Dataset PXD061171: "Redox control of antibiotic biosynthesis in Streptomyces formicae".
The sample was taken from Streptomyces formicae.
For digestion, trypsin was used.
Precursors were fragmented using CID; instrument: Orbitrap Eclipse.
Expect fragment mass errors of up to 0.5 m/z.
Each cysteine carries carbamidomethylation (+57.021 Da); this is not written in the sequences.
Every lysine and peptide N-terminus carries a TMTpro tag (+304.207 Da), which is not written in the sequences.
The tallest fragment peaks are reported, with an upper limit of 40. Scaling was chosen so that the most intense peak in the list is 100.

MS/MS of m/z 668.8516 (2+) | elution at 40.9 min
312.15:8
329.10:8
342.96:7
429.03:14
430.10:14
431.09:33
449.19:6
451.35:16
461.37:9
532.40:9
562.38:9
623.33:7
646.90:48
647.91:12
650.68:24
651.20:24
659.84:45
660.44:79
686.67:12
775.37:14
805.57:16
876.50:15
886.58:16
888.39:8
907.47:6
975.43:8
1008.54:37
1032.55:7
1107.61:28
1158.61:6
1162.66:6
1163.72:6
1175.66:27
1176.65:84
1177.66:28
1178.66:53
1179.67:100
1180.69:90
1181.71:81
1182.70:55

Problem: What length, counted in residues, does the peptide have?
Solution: It contains 11 residues.

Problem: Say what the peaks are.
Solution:
precursor-H2O 2+ 659.84
b8 1008.54
y8 775.37
b3 562.38
y3 329.10
y10 975.43
y9 888.39
y3-NH3 312.15
b7 907.47
b10 1162.66
b2 449.19

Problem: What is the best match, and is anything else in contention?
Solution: GSIGGCATPGR (almost certain)

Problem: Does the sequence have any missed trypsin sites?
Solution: Zero.

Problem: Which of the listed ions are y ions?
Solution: y3, y8, y9 and y10.

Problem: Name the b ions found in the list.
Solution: b2, b3, b7, b8 and b10.

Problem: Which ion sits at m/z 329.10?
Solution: Assignment for m/z 329.10: y3, i.e. the last 3 residues (PGR), charge 1+.